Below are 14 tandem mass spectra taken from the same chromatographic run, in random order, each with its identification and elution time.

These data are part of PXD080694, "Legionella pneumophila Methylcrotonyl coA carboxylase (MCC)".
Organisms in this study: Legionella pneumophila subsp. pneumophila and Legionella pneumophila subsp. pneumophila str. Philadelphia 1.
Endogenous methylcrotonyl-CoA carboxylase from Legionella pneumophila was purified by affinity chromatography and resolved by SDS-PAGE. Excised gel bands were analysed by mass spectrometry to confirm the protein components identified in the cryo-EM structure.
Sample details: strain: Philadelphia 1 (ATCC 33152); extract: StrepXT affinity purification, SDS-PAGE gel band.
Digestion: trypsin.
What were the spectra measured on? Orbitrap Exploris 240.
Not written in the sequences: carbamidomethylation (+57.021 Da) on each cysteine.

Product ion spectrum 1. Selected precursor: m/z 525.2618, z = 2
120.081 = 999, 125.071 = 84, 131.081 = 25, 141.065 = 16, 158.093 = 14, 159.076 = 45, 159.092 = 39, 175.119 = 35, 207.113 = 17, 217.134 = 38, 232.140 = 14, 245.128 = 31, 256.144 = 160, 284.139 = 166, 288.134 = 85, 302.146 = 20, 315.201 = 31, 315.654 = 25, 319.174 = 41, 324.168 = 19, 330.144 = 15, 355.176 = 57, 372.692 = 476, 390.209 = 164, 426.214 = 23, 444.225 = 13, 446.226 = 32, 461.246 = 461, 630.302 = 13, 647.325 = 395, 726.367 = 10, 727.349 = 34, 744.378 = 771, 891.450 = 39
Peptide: ASFPWAASGR
Confidence in the match: 0.99
Peak labels:
- 175.119: y1
- 232.140: y2
- 319.174: y3
- 390.209: y4
- 461.246: y5
- 647.325: y6
- 324.168: y6^2+
- 744.378: y7
- 372.692: y7^2+
- 891.450: y8
- 446.226: y8^2+
- 159.076: b2
- 158.093: y1-NH3
- 302.146: y3-NH3
- 444.225: y5-NH3
- 630.302: y6-NH3
- 315.654: y6-NH3^2+
- 726.367: y7-H2O
- 727.349: y7-NH3
- 141.065: b2-H2O
- 288.134: b3-H2O
- 131.081: a2
- 217.134: FP-CO internal
- 245.128: FP internal
- 256.144: PW-CO internal
- 284.139: PW internal
- 355.176: PWA internal
- 426.214: PWAA internal
- 120.081: imm. F
- 159.092: imm. W
Retention time: 40.5 min

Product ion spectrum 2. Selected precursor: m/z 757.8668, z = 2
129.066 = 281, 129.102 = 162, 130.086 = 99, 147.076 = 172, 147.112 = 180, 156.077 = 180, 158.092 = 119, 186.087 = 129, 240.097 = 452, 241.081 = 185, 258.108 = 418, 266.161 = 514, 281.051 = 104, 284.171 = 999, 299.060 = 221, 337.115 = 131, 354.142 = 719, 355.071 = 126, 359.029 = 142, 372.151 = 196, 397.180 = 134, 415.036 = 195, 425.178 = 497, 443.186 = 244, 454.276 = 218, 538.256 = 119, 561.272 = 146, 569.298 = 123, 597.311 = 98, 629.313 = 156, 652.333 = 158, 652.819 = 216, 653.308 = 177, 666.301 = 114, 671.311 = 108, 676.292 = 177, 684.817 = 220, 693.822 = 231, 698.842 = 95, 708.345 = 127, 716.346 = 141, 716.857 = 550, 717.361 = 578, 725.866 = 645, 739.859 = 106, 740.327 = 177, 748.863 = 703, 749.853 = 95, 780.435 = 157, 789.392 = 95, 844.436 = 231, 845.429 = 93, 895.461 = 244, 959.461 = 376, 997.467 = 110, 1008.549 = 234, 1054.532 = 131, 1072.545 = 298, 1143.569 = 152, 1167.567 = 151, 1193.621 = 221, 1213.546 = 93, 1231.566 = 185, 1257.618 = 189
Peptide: EQNALDKM(+15.99)DAVHK
Confidence in the match: 0.99
Peak labels:
- 147.112: y1
- 284.171: y2
- 454.276: y4
- 569.298: y5
- 716.346: y6
- 844.436: y7
- 959.461: y8
- 1072.545: y9
- 1143.569: y10
- 1257.618: y11
- 629.313: y11^2+
- 258.108: b2
- 372.151: b3
- 443.186: b4
- 671.311: b6
- 1231.566: b11
- 684.817: b12^2+
- 129.102: y1-H2O
- 130.086: y1-NH3
- 266.161: y2-H2O
- 780.435: y7-CH4SO
- 895.461: y8-CH4SO
- 1008.549: y9-CH4SO
- 1054.532: y9-H2O
- 1193.621: y11-CH4SO
- 240.097: b2-H2O
- 241.081: b2-NH3
- 354.142: b3-H2O
- 425.178: b4-H2O
- 538.256: b5-H2O
- 1167.567: b11-CH4SO
- 1213.546: b11-H2O
- 676.292: b12-NH3^2+
- 725.866: prec-CH4SO^2+
- 748.863: prec-H2O^2+
- 158.092: NA-CO internal
- 186.087: NA internal
Retention time: 16.3 min

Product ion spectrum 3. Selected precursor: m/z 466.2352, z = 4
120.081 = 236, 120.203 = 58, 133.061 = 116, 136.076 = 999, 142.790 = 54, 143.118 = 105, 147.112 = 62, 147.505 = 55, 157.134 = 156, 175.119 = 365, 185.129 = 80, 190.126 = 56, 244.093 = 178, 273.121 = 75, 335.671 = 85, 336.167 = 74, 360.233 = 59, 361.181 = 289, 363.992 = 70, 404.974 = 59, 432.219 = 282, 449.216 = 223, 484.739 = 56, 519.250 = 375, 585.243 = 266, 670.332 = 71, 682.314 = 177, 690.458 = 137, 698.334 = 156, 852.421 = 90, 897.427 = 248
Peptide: TAHSMGIQAIAVYSAADR
Confidence in the match: 0.99
Peak labels:
- 175.119: y1
- 361.181: y3
- 432.219: y4
- 519.250: y5
- 682.314: y6
- 852.421: y8
- 585.243: b6
- 698.334: b7
- 897.427: b9
- 449.216: b9^2+
- 273.121: y2-NH3
- 670.332: a7
- 157.134: AI-CO internal
- 185.129: AI internal
- 136.076: imm. Y
Retention time: 42.7 min

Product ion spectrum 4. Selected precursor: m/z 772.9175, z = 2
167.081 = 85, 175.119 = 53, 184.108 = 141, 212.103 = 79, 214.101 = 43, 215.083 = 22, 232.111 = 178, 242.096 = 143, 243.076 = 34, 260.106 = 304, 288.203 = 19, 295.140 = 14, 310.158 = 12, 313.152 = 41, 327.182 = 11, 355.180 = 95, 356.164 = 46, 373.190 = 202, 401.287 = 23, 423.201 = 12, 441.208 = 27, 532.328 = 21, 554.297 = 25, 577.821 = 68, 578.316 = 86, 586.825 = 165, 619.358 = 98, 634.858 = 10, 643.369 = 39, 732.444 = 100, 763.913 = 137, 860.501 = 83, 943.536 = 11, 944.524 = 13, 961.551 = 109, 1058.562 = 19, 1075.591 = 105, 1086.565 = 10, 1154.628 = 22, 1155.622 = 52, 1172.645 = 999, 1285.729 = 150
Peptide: QMLPNTQLSMLLR
Confidence in the match: 0.99
Peak labels:
- 175.119: y1
- 288.203: y2
- 401.287: y3
- 532.328: y4
- 619.358: y5
- 732.444: y6
- 860.501: y7
- 961.551: y8
- 1075.591: y9
- 1172.645: y10
- 586.825: y10^2+
- 1285.729: y11
- 643.369: y11^2+
- 260.106: b2
- 373.190: b3
- 943.536: y8-H2O
- 944.524: y8-NH3
- 1058.562: y9-NH3
- 1154.628: y10-H2O
- 1155.622: y10-NH3
- 577.821: y10-H2O^2+
- 578.316: y10-NH3^2+
- 634.858: y11-NH3^2+
- 242.096: b2-H2O
- 243.076: b2-NH3
- 355.180: b3-H2O
- 356.164: b3-NH3
- 232.111: a2
- 763.913: prec-H2O^2+
- 184.108: PN-CO internal
- 212.103: PN internal
- 295.140: PNT-H2O internal
- 313.152: PNT internal
- 441.208: PNTQ internal
- 554.297: PNTQL internal
Retention time: 52.0 min

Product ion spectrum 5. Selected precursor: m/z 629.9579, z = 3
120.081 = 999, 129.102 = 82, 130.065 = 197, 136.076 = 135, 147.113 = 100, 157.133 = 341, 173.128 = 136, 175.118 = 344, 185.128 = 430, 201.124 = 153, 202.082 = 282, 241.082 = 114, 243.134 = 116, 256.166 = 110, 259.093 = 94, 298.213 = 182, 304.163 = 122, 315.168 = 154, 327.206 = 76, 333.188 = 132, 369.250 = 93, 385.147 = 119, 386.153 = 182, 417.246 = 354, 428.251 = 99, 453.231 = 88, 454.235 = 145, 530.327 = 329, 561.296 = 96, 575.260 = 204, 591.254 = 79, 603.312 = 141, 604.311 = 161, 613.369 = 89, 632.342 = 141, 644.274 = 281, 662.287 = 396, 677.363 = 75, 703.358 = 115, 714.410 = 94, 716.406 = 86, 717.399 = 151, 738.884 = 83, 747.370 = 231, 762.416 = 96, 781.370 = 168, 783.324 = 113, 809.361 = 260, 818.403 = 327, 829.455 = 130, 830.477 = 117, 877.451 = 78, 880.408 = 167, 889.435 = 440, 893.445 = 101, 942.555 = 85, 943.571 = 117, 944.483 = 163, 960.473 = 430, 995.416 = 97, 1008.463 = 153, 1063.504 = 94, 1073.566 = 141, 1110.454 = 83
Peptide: RESMASFADDTM(+15.99)IIER
Confidence in the match: 0.99
Peak labels:
- 175.118: y1
- 304.163: y2
- 417.246: y3
- 530.327: y4
- 677.363: y5
- 893.445: y7
- 1008.463: y8
- 575.260: b5
- 662.287: b6
- 809.361: b7
- 880.408: b8
- 995.416: b9
- 1110.454: b10
- 613.369: y5-CH4SO
- 714.410: y6-CH4SO
- 644.274: b6-H2O
- 781.370: a7
- 120.081: imm. F
Probable second peptide in the scan: SNILLIGPTGSGK [z=2] - y1 147.113, b2 202.082, b3 315.168, b4 428.251, y7 603.312, y10 942.555
Retention time: 42.4 min

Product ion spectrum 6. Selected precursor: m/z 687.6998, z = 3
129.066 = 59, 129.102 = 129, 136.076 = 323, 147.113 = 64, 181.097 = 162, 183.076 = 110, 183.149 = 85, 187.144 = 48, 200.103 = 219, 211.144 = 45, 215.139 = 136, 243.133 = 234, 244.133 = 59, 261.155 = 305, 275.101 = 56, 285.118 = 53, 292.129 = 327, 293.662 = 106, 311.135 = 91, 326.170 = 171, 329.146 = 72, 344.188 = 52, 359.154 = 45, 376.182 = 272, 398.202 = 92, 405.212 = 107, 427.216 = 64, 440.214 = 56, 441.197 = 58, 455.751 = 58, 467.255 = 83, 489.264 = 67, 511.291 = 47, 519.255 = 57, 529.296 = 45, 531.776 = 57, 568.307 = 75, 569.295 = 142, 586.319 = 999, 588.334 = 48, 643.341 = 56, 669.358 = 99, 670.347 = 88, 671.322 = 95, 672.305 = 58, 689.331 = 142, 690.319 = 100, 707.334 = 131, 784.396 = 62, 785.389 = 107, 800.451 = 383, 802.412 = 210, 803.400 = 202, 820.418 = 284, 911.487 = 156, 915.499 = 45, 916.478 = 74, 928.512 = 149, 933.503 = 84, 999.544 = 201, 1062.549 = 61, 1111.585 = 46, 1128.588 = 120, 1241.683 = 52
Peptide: YQLNSTIIEAQITPIDNK
Confidence in the match: 0.99
Peak labels:
- 147.113: y1
- 261.155: y2
- 376.182: y3
- 489.264: y4
- 586.319: y5
- 293.662: y5^2+
- 344.188: y6^2+
- 800.451: y7
- 928.512: y8
- 999.544: y9
- 1128.588: y10
- 1241.683: y11
- 292.129: b2
- 405.212: b3
- 519.255: b4
- 707.334: b6
- 820.418: b7
- 933.503: b8
- 1062.549: b9
- 129.102: y1-H2O
- 359.154: y3-NH3
- 568.307: y5-H2O
- 569.295: y5-NH3
- 669.358: y6-H2O
- 911.487: y8-NH3
- 455.751: y8-H2O^2+
- 275.101: b2-NH3
- 689.331: b6-H2O
- 802.412: b7-H2O
- 803.400: b7-NH3
- 915.499: b8-H2O
- 916.478: b8-NH3
- 183.149: PI-CO internal
- 187.144: TI-CO internal
- 200.103: AQ internal
- 211.144: PI internal
- 215.139: TI internal
- 243.133: IE internal
- 311.135: EAQ-H2O internal
- 326.170: PID internal
- 329.146: EAQ internal
- 427.216: TPID internal
- 440.214: PIDN internal
- 136.076: imm. Y
Retention time: 47.8 min

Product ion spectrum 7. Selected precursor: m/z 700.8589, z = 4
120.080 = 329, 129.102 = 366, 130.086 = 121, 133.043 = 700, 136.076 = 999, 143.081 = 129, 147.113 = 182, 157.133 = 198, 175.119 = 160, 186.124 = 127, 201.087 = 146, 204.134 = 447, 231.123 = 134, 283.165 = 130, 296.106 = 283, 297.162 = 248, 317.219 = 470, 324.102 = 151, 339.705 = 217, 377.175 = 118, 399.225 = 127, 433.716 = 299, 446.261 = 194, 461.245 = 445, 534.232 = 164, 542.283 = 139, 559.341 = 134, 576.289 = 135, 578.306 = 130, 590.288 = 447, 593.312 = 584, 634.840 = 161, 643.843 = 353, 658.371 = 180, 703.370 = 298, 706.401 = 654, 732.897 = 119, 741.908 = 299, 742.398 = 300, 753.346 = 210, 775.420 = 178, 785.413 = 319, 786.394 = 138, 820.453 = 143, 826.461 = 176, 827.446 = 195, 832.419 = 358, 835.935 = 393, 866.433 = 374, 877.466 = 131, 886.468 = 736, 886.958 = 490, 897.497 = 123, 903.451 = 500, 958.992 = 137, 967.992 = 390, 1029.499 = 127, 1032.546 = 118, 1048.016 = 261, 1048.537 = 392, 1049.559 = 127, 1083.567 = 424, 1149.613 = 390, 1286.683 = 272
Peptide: KHAQGAICYTTSPVHTLDNFLELGK
Confidence in the match: 0.99
Peak labels:
- 147.113: y1
- 204.134: y2
- 317.219: y3
- 446.261: y4
- 559.341: y5
- 820.453: y7
- 1149.613: y10
- 1286.683: y11
- 643.843: y11^2+
- 741.908: y13^2+
- 785.413: y14^2+
- 835.935: y15^2+
- 886.468: y16^2+
- 967.992: y17^2+
- 593.312: b6
- 297.162: b6^2+
- 706.401: b7
- 866.433: b8
- 433.716: b8^2+
- 1029.499: b9
- 1048.016: b19^2+
- 129.102: y1-H2O
- 130.086: y1-NH3
- 186.124: y2-H2O
- 634.840: y11-H2O^2+
- 732.897: y13-H2O^2+
- 877.466: y16-H2O^2+
- 958.992: y17-H2O^2+
- 576.289: b6-NH3
- 296.106: CY-CO internal
- 324.102: CY internal
- 120.080: imm. F
- 133.043: imm. C(cam)
- 136.076: imm. Y
Retention time: 51.7 min

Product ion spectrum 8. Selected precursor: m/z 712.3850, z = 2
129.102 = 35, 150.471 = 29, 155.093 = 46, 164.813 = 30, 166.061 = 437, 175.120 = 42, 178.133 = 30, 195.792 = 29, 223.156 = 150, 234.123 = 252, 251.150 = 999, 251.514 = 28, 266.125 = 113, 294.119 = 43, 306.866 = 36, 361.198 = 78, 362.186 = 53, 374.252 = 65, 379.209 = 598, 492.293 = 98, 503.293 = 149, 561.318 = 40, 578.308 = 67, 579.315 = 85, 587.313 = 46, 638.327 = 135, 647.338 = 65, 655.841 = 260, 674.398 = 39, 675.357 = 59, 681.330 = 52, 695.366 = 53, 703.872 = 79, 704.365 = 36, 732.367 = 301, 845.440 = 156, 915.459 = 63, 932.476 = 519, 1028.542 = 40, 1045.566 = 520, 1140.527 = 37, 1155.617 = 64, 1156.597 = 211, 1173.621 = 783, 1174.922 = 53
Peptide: IHQISLGGDEKAR
Confidence in the match: 0.99
Peak labels:
- 175.120: y1
- 374.252: y3
- 503.293: y4
- 732.367: y7
- 845.440: y8
- 932.476: y9
- 1045.566: y10
- 1173.621: y11
- 587.313: y11^2+
- 655.841: y12^2+
- 251.150: b2
- 379.209: b3
- 492.293: b4
- 579.315: b5
- 915.459: y9-NH3
- 1028.542: y10-NH3
- 1155.617: y11-H2O
- 1156.597: y11-NH3
- 578.308: y11-H2O^2+
- 647.338: y12-NH3^2+
- 361.198: b3-H2O
- 362.186: b3-NH3
- 561.318: b5-H2O
- 674.398: b6-H2O
- 223.156: a2
- 703.872: prec-NH3^2+
- 266.125: HQ internal
Retention time: 24.0 min

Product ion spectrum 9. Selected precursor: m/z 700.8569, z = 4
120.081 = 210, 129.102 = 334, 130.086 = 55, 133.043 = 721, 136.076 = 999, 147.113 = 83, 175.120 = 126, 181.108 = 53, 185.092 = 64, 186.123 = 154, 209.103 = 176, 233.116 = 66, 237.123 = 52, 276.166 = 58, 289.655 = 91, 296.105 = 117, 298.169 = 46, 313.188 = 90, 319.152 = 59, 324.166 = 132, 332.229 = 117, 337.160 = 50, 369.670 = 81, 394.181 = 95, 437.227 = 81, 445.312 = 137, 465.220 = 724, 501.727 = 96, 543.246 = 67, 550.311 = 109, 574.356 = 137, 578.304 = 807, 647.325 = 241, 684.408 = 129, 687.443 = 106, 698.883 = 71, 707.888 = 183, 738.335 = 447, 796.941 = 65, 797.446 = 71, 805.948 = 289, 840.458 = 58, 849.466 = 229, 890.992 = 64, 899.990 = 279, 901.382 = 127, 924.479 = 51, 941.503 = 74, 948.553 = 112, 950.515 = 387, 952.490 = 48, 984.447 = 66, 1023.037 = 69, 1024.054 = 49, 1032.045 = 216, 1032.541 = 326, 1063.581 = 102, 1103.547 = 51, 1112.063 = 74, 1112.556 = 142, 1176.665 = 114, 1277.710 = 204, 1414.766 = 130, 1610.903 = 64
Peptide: HAQGAICYTTSPVHTLDNFLELGKK
Confidence in the match: 0.99
Peak labels:
- 147.113: y1
- 332.229: y3
- 445.312: y4
- 574.356: y5
- 687.443: y6
- 948.553: y8
- 1063.581: y9
- 1176.665: y10
- 1277.710: y11
- 1414.766: y12
- 707.888: y12^2+
- 1610.903: y14
- 805.948: y14^2+
- 849.466: y15^2+
- 899.990: y16^2+
- 950.515: y17^2+
- 1032.045: y18^2+
- 1112.063: y19^2+
- 209.103: b2
- 337.160: b3
- 394.181: b4
- 465.220: b5
- 233.116: b5^2+
- 578.304: b6
- 289.655: b6^2+
- 738.335: b7
- 369.670: b7^2+
- 501.727: b9^2+
- 129.102: y1-H2O
- 130.086: y1-NH3
- 698.883: y12-H2O^2+
- 796.941: y14-H2O^2+
- 840.458: y15-H2O^2+
- 890.992: y16-H2O^2+
- 941.503: y17-H2O^2+
- 1023.037: y18-H2O^2+
- 1103.547: y19-NH3^2+
- 319.152: b3-H2O
- 984.447: b9-H2O
- 543.246: b10-H2O^2+
- 181.108: a2
- 437.227: a5
- 550.311: a6
- 185.092: SP internal
- 186.123: GK internal
- 120.081: imm. F
- 133.043: imm. C(cam)
- 136.076: imm. Y
- 797.446: y14-H2O^2+ 13C
- 1032.541: y18^2+ 13C
- 1112.556: y19^2+ 13C
Retention time: 50.0 min

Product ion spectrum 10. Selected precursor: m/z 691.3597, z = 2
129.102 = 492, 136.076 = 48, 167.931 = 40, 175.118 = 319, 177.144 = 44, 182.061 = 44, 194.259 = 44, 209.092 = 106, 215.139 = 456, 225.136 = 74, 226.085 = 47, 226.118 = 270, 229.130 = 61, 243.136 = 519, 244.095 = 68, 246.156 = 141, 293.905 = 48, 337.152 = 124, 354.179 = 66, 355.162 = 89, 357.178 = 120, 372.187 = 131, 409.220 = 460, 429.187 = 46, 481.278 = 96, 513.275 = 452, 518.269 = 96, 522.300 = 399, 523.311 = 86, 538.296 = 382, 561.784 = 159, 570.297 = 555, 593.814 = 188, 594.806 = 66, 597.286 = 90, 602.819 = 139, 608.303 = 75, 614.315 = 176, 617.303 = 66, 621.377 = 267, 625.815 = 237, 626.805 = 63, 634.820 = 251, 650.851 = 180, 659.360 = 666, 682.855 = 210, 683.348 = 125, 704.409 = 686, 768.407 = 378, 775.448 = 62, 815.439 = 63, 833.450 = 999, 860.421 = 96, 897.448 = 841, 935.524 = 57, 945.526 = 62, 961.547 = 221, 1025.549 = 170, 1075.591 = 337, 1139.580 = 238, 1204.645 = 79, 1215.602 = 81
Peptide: IENKEM(+15.99)VIYAR
Confidence in the match: 0.99
Peak labels:
- 175.118: y1
- 246.156: y2
- 409.220: y3
- 522.300: y4
- 621.377: y5
- 768.407: y6
- 897.448: y7
- 1025.549: y8
- 513.275: y8^2+
- 1139.580: y9
- 570.297: y9^2+
- 634.820: y10^2+
- 243.136: b2
- 357.178: b3
- 614.315: b5
- 860.421: b7
- 229.130: y2-NH3
- 704.409: y6-CH4SO
- 833.450: y7-CH4SO
- 961.547: y8-CH4SO
- 481.278: y8-CH4SO^2+
- 1075.591: y9-CH4SO
- 538.296: y9-CH4SO^2+
- 561.784: y9-NH3^2+
- 602.819: y10-CH4SO^2+
- 625.815: y10-H2O^2+
- 597.286: b5-NH3
- 215.139: a2
- 659.360: prec-CH4SO^2+
- 682.855: prec-NH3^2+
- 244.095: EN internal
- 354.179: ENK-H2O internal
- 372.187: ENK internal
- 136.076: imm. Y
Retention time: 24.0 min

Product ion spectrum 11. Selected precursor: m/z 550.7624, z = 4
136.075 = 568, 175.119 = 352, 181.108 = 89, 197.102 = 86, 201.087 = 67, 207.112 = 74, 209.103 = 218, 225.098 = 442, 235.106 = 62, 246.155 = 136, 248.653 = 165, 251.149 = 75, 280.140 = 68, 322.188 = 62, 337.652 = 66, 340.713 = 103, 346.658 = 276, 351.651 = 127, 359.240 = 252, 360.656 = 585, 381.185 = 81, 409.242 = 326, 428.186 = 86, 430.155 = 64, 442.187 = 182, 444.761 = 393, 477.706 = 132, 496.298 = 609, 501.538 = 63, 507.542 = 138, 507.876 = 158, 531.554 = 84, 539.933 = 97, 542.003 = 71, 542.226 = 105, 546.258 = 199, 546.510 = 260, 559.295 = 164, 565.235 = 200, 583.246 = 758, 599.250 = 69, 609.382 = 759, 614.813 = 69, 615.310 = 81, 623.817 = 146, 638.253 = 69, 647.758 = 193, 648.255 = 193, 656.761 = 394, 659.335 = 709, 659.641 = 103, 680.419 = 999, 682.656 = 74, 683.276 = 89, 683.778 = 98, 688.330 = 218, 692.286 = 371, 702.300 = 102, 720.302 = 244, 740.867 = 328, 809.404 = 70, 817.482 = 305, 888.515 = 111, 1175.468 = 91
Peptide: HSGVSDHYAENDAHALHLAR
Confidence in the match: 0.99
Peak labels:
- 175.119: y1
- 246.155: y2
- 359.240: y3
- 496.298: y4
- 248.653: y4^2+
- 609.382: y5
- 680.419: y6
- 340.713: y6^2+
- 817.482: y7
- 409.242: y7^2+
- 888.515: y8
- 444.761: y8^2+
- 559.295: y10^2+
- 623.817: y11^2+
- 659.335: y12^2+
- 740.867: y13^2+
- 809.404: y14^2+
- 539.933: y14^3+
- 688.330: y19^3+
- 225.098: b2
- 381.185: b4
- 583.246: b6
- 720.302: b7
- 360.656: b7^2+
- 442.187: b8^2+
- 477.706: b9^2+
- 542.226: b10^2+
- 599.250: b11^2+
- 656.761: b12^2+
- 692.286: b13^2+
- 507.542: b14^3+
- 614.813: y11-H2O^2+
- 565.235: b6-H2O
- 702.300: b7-H2O
- 351.651: b7-H2O^2+
- 647.758: b12-H2O^2+
- 648.255: b12-NH3^2+
- 683.276: b13-H2O^2+
- 197.102: a2
- 546.258: prec-H2O^4+
- 546.510: prec-NH3^4+
- 181.108: AH-CO internal
- 201.087: AE internal
- 207.112: YA-CO internal
- 209.103: AH internal
- 235.106: YA internal
- 251.149: LH internal
- 280.140: AHA internal
- 322.188: HAL internal
- 430.155: AEND internal
- 136.075: imm. Y
- 507.876: b14^3+ 13C
- 615.310: y11-H2O^2+ 13C
- 683.778: b13-H2O^2+ 13C
Retention time: 35.3 min

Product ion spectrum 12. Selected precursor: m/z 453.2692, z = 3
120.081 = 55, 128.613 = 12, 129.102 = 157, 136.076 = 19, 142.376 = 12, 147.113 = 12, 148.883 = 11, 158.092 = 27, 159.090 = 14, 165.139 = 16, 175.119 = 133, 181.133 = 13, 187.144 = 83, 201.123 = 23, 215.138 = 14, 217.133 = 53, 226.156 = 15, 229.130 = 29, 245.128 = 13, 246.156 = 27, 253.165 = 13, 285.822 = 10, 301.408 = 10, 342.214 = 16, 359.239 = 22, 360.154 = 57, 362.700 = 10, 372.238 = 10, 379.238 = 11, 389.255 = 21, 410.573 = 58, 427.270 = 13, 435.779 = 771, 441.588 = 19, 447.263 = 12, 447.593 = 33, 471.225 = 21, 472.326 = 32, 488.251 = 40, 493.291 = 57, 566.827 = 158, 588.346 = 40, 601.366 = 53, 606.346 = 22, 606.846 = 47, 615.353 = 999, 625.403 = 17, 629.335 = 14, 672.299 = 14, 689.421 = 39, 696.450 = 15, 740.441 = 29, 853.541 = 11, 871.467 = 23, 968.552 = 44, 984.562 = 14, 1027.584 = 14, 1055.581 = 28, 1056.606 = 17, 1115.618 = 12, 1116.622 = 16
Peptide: KPFDIREIIAR
Confidence in the match: 0.99
Peak labels:
- 175.119: y1
- 246.156: y2
- 359.239: y3
- 472.326: y4
- 601.366: y5
- 379.238: y6^2+
- 435.779: y7^2+
- 493.291: y8^2+
- 566.827: y9^2+
- 615.353: y10^2+
- 410.573: y10^3+
- 226.156: b2
- 488.251: b4
- 158.092: y1-NH3
- 229.130: y2-NH3
- 342.214: y3-NH3
- 740.441: y6-NH3
- 427.270: y7-NH3^2+
- 968.552: y8-NH3
- 1115.618: y9-NH3
- 606.346: y10-H2O^2+
- 606.846: y10-NH3^2+
- 471.225: b4-NH3
- 447.263: prec-H2O^3+
- 447.593: prec-NH3^3+
- 217.133: PF-CO internal
- 245.128: PF internal
- 360.154: PFD internal
- 120.081: imm. F
- 1116.622: y9-NH3 13C
Retention time: 45.6 min

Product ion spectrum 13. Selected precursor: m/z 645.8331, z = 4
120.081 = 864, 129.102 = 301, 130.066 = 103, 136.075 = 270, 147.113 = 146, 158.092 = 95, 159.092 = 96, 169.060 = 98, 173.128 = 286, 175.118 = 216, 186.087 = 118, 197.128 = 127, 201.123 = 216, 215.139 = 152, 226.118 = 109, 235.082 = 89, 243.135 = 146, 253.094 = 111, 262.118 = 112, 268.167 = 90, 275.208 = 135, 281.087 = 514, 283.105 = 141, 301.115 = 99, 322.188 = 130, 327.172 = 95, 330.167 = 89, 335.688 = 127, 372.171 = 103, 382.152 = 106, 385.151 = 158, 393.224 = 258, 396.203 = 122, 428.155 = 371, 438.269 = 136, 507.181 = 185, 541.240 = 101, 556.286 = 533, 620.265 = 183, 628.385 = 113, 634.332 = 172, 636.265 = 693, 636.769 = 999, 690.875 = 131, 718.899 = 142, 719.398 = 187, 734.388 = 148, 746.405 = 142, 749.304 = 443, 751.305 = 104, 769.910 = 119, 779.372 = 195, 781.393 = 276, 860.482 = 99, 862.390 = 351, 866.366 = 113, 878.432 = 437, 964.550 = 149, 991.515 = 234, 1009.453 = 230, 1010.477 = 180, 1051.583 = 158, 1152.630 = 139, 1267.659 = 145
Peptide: ALHAYPQFNASLDTSGENLIYKK
Confidence in the match: 0.99
Peak labels:
- 147.113: y1
- 275.208: y2
- 438.269: y3
- 964.550: y8
- 1051.583: y9
- 1152.630: y10
- 1267.659: y11
- 634.332: y11^2+
- 690.875: y12^2+
- 734.388: y13^2+
- 769.910: y14^2+
- 322.188: b3
- 393.224: b4
- 556.286: b5
- 327.172: b6^2+
- 781.393: b7
- 129.102: y1-H2O
- 283.105: GEN-H2O internal
- 301.115: GEN internal
- 330.167: LDT internal
- 120.081: imm. F
- 136.075: imm. Y
Retention time: 44.1 min

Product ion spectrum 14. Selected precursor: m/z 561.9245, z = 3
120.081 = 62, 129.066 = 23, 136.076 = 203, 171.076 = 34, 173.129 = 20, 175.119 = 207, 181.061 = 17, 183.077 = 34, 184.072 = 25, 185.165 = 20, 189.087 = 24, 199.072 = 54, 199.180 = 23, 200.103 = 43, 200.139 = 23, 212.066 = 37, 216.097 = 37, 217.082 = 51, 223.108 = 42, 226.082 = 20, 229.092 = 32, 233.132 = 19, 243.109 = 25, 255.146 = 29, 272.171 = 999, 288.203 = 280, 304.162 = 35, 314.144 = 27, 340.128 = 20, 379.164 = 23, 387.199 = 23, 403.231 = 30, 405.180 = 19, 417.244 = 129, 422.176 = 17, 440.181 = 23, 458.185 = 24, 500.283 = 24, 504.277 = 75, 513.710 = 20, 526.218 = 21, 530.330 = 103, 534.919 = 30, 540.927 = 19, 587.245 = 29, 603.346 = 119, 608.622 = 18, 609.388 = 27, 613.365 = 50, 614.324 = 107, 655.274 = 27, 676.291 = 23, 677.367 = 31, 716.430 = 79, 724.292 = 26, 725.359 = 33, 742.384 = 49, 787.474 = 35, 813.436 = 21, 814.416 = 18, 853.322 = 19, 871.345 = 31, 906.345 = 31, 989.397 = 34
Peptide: YSQFESEAQNIDPR
Confidence in the match: 0.99
Peak labels:
- 175.119: y1
- 272.171: y2
- 387.199: y3
- 500.283: y4
- 614.324: y5
- 742.384: y6
- 379.164: b3
- 655.274: b5
- 871.345: b7
- 255.146: y2-NH3
- 725.359: y6-NH3
- 724.292: b6-H2O
- 223.108: a2
- 189.087: ES-CO internal
- 199.072: ES-H2O internal
- 200.103: AQ internal
- 216.097: SQ internal
- 217.082: ES internal
- 243.109: QN internal
- 314.144: AQN internal
- 405.180: QFE internal
- 120.081: imm. F
- 136.076: imm. Y
Retention time: 35.5 min